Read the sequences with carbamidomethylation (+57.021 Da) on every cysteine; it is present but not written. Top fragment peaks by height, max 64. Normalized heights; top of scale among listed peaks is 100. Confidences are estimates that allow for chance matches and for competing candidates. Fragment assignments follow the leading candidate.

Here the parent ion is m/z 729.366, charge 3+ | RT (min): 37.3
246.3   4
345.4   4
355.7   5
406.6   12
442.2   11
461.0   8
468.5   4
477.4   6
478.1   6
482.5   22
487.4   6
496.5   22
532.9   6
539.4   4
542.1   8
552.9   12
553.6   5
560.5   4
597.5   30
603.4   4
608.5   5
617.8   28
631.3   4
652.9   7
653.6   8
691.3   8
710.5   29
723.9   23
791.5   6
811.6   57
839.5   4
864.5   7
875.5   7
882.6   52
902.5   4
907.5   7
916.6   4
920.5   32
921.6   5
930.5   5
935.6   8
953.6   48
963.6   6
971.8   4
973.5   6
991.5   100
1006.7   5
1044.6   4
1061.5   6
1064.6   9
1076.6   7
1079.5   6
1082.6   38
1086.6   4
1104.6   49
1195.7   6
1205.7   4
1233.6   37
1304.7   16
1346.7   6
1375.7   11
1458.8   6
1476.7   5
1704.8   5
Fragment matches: y2+ = 246.3 | y3+ = 345.4 | y4+ = 482.5 | y5+ = 597.5 | y6+ = 710.5 | y7+ = 811.6 | y7++ = 406.6 | y8+ = 882.6 | y8++ = 442.2 | y9+ = 953.6 | y9++ = 477.4 | y10+ = 1082.6 | y10++ = 542.1 | y11+ = 1195.7 | y16++ = 907.5 | y19+++ = 691.3 | b7+ = 791.5 | b8+ = 920.5 | b8++ = 461.0 | b9+ = 991.5 | b9++ = 496.5 | b10+ = 1104.6 | b10++ = 552.9 | b11+ = 1233.6 | b11++ = 617.8 | b12+ = 1304.7 | b12++ = 652.9 | b13+ = 1375.7 | b14+ = 1476.7 | b16+ = 1704.8 | b19++ = 1006.7 | y8-H2O+ = 864.5 | y9-H2O+ = 935.6 | y10-H2O+ = 1064.6 | y10-H2O++ = 532.9 | b8-H2O+ = 902.5 | b9-H2O+ = 973.5 | b10-H2O+ = 1086.6 | b11-H2O++ = 608.5 | b14-H2O+ = 1458.8 | a9+ = 963.6
Top hit: DGSLRDFEALEAATIDHVAR
Estimated confidence: high, 99%
Mods: none
Elemental formula: C93H148N28O33
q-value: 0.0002
Neutral mass: 2185.076 Da

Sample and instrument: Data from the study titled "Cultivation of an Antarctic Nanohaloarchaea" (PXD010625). Digestion enzyme: trypsin. The experiment used Orbitrap Fusion Lumos as its mass spectrometer. Fragment tolerance: 0.5 m/z.